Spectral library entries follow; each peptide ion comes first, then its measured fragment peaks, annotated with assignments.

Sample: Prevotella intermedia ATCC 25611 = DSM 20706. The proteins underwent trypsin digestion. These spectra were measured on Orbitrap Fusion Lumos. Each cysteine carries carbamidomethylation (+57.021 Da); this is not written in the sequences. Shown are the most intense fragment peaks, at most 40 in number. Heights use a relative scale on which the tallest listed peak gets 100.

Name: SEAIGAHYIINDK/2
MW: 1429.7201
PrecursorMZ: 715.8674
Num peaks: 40
129.102 15 y(1)-H2O
129.139 9
135.987 9
137.681 10
138.720 10
147.112 17 y(1)
175.118 12
178.246 42
182.128 10
189.086 22 a(2)
217.081 77 b(2)
224.548 12
229.117 12
262.139 23 y(2)
279.220 12
288.118 100 b(3)
359.154 17 y(3)-NH3
376.181 36 y(3)
451.738 14 y(7)++
489.266 27 y(4)
515.769 22 y(9)++
542.272 19
562.847 11
572.311 23 y(10)++
600.381 31
602.352 21 y(5)
607.828 30 y(11)++
655.354 16
666.317 14 b(7)
765.411 20 y(6)
829.377 18 b(8)
884.418 15
902.469 27 y(7)
942.457 23 b(9)
977.398 13
984.630 13
1030.526 86 y(9)
1055.549 17 b(10)
1143.612 19 y(10)
1214.642 18 y(11)
Estimated confidence: 0.99

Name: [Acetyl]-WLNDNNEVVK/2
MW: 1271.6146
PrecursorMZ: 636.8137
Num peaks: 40
129.102 14 y(1)-H2O
130.086 9 y(1)-NH3
147.113 28 y(1)
156.080 100
174.091 37
183.091 24
194.060 8
201.102 49 a(1)
246.181 19 y(2)
288.203 22
296.175 58
314.186 20 a(2)
324.170 23 b(2)-H2O
342.180 9 b(2)
345.249 10 y(3)
371.228 7
474.292 6 y(4)
559.320 8
587.204 11
619.294 6
627.808 19 parent-H2O++
669.248 7
686.273 6
702.376 15 y(6)
738.268 10
759.435 7
781.322 7 b(6)-H2O
817.402 17 y(7)
873.479 6
874.462 14
898.444 10
910.367 12 b(7)-H2O
914.419 9 y(8)-NH3
931.445 90 y(8)
983.459 9
1044.529 46 y(9)
1065.486 11
1082.508 30
1099.532 6
1142.566 11
Estimated confidence: 0.85

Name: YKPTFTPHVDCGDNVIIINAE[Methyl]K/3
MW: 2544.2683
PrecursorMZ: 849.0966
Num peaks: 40
129.102 100 y(1)-H2O
136.075 11 imm. Y
147.112 4 y(1)
199.107 4 PT internal
235.119 6 PH internal
247.144 7
272.160 4 y(2)-H2O
275.139 7 b(2)-NH3
290.171 5 y(2)
292.165 18 b(2)
346.176 4 PTF internal
361.208 6 y(3)
447.224 6 PTFT internal
449.214 3 PHVD internal
458.225 3 y(4)-NH3
475.251 17 y(4)
588.335 16 y(5)
671.280 8
681.335 4 PTFTPH internal
701.419 16 y(6)
720.814 9
777.356 5
780.403 5
814.503 13 y(7)
855.928 4 y(15)++
895.433 5
904.453 17 y(16)++
1027.615 4 y(9)
1118.559 5 y(20)-H2O++
1119.056 7 y(20)-NH3++
1127.561 27 y(20)++
1227.509 4
1341.552 5
1359.691 4 y(12)
1440.621 6
1474.717 10 y(13)
1553.704 6
1573.788 4 y(14)
1666.788 5
1807.897 5 y(16)
Estimated confidence: 0.90